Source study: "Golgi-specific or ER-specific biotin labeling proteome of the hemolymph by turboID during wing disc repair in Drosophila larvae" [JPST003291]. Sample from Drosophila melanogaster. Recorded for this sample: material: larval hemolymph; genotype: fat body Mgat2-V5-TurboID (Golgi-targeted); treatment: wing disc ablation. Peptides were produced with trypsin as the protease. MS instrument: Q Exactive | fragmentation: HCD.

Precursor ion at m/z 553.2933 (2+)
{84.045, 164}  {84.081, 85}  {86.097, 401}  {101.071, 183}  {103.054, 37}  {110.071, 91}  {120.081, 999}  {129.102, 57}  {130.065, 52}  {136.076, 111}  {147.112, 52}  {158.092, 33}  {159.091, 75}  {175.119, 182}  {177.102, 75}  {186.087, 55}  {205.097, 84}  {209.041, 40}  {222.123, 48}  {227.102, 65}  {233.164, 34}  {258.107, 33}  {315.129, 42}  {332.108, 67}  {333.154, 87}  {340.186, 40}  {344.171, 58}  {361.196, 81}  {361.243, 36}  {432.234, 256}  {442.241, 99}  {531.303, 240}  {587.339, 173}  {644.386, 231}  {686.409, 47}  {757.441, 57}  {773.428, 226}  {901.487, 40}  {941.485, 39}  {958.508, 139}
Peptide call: FGQELVAWR (confident)
PTMs: none
Elemental formula: C52H76N14O13
Calculated monoisotopic mass: 1104.5716 Da
Precursor error: +0.4 ppm
Cleavages seen: 8 of 8
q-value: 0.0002
From protein: Tiggrin (Tig, Q9VMD9)
Location: 1937-1945
Observed mass: 1104.572 Da
Order taken from the database: none
Explained peaks:
{84.045, 164}(Imm-E-H2O)  {84.081, 85}(unassigned)  {86.097, 401}(Imm-L/I)  {101.071, 183}(Imm-Q)  {103.054, 37}(unassigned)  {110.071, 91}(unassigned)  {120.081, 999}(Imm-F)  {129.102, 57}(unassigned)  {130.065, 52}(unassigned)  {136.076, 111}(unassigned)  {147.112, 52}(unassigned)  {158.092, 33}(y1-NH3)  {159.091, 75}(Imm-W)  {175.119, 182}(y1)  {177.102, 75}(a2)  {186.087, 55}(int. GQ)  {205.097, 84}(b2)  {209.041, 40}(unassigned)  {222.123, 48}(unassigned)  {227.102, 65}(unassigned)  {233.164, 34}(unassigned)  {258.107, 33}(int. QE)  {315.129, 42}(int. GQE)  {332.108, 67}(unassigned)  {333.154, 87}(b3)  {340.186, 40}(unassigned)  {344.171, 58}(y2-NH3)  {361.196, 81}(y2)  {361.243, 36}(unassigned)  {432.234, 256}(y3)  {442.241, 99}(y7-H2O++)  {531.303, 240}(y4)  {587.339, 173}(unassigned)  {644.386, 231}(y5)  {686.409, 47}(unassigned)  {757.441, 57}(unassigned)  {773.428, 226}(y6)  {901.487, 40}(y7)  {941.485, 39}(y8-NH3)  {958.508, 139}(y8)